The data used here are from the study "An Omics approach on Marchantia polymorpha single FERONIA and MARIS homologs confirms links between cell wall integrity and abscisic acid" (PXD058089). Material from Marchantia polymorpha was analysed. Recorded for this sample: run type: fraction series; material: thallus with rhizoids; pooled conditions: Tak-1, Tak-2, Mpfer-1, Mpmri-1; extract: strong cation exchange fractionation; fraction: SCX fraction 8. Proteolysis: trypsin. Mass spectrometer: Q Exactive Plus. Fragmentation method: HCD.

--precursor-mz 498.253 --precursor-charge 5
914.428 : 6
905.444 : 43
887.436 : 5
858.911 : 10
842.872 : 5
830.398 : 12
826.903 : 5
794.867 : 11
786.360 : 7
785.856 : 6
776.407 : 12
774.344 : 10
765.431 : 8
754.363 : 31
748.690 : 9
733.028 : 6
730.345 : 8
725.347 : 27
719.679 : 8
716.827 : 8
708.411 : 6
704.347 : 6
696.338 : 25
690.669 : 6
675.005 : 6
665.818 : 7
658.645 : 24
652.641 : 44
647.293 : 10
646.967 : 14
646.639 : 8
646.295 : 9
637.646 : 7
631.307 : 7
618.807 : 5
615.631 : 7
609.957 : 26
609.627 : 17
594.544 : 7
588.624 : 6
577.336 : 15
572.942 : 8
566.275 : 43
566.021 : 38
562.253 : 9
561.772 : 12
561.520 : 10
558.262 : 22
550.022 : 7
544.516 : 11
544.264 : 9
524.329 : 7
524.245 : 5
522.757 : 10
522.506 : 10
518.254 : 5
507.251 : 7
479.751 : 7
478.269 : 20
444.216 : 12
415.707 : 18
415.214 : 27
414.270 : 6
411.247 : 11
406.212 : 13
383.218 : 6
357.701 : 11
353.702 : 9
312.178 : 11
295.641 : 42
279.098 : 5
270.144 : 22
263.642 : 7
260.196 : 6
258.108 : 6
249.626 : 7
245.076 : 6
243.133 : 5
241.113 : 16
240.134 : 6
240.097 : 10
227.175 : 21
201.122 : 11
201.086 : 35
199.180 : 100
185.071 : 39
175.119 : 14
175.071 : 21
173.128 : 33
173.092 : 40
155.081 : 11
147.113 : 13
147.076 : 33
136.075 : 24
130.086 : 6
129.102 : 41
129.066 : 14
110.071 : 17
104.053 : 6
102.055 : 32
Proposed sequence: IISSIEQKEESKGNDDHVAM[Oxidation]IK, firm, 99%
PTMs: oxidation on M20
Elemental formula: C104H175N29O39S
Calculated monoisotopic mass: 2486.2323 Da
Matched intensity: 37%
Bond coverage: 16 of 21
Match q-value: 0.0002
Species: Marchantia polymorpha
Precursor neutral mass: 2486.229 Da
Order not fixed by the main ion series: S11-K12, G13-D15, A19-M20
Fragment matches: 147.113 -> y_1 | 260.196 -> y_2 | 478.269 -> y_4 | 577.336 -> y_5 | 357.701 -> y_6^2 | 415.214 -> y_7^2 | 558.262 -> y_10^2 | 665.818 -> y_12^2 | 444.216 -> y_12^3 | 730.345 -> y_13^2 | 794.867 -> y_14^2 | 858.911 -> y_15^2 | 572.942 -> y_15^3 | 615.631 -> y_16^3 | 658.645 -> y_17^3 | 696.338 -> y_18^3 | 725.347 -> y_19^3 | 754.363 -> y_20^3 | 227.175 -> b_2 | 887.436 -> b_16^2 | 637.646 -> b_17^3 | 129.102 -> y_1-18 | 130.086 -> y_1-17 | 414.270 -> y_4-64 | 383.218 -> y_7-64^2 | 406.212 -> y_7-18^2 | 785.856 -> y_14-18^2 | 786.360 -> y_14-17^2 | 914.428 -> y_16-17^2 | 199.180 -> a_2 | 102.055 -> immonium E | 104.053 -> immonium M | 110.071 -> immonium H